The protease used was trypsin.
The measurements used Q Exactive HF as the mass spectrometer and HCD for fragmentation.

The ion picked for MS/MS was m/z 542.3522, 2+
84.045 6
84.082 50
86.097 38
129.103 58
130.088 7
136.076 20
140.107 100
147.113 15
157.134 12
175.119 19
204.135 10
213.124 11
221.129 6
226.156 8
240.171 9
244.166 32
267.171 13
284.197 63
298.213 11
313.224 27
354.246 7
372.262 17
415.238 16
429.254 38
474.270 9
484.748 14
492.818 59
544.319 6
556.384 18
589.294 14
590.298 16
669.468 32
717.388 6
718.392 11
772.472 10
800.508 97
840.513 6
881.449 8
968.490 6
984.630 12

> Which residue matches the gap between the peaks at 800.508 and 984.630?
A gap of 184.122 fits lysine (K) with propionylation, residue mass 184.121.

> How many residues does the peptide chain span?
Peptide length = 8 residues.

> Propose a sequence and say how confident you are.
VK(prop)MLK(prop)KPK - strong, 90%

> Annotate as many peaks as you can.
y6 800.51 | b2 284.20 | y7(2+) 492.82 | y1-H2O 129.10 | imm(K-NH3) 84.08 | imm(L/I) 86.10 | int K(prop)ML 429.25 | y2 244.17 | y5 669.47 | int K(prop)K 313.22 | y4 556.38 | y3 372.26 | b3 415.24 | y1 147.11 | b2-NH3 267.17 | y7 984.63 | int LK(prop) 298.21 | y2-H2O 226.16 | y1-NH3 130.09